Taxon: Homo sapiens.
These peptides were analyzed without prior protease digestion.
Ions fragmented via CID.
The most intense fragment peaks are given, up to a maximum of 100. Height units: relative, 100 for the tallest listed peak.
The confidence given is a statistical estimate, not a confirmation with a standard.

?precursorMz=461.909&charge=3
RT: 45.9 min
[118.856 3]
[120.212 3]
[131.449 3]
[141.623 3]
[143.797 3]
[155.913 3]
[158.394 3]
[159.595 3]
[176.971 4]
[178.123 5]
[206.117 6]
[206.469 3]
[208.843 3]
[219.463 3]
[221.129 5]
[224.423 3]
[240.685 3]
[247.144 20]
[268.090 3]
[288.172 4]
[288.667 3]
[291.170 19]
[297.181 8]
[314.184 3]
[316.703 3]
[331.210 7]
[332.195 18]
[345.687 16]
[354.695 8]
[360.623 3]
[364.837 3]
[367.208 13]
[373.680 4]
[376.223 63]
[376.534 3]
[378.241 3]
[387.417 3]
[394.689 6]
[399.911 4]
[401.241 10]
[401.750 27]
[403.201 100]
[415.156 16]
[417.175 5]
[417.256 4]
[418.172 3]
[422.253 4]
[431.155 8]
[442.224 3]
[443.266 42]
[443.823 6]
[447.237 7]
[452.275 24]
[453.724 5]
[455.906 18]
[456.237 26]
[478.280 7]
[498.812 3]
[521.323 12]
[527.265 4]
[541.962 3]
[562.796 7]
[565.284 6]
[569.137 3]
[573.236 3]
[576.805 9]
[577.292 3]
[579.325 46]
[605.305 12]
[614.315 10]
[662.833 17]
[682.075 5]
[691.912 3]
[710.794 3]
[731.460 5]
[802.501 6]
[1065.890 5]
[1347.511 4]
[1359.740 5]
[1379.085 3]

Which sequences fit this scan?
RVYRDDTFVGR (99%)

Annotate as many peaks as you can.
| m/z | ion |
|---|---|
| 403.20 | b6^2+ |
| 579.33 | y5 |
| 456.24 | precursor-17^3+ |
| 455.91 | precursor-18^3+ |
| 345.69 | b5^2+ |
| 605.31 | b10^2+ |
| 614.32 | y10^2+ |
| 576.81 | b9^2+ |
| 331.21 | y3 |
| 478.28 | y4 |
| 394.69 | b6-17^2+ |
| 453.72 | b7^2+ |
| 288.17 | b4^2+ |
| 527.27 | b8^2+ |
| 314.18 | y3-17 |

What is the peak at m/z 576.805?
m/z 576.805 is due to b9^2+, that is, the first 9 residues (RVYRDDTFV), charge 2+.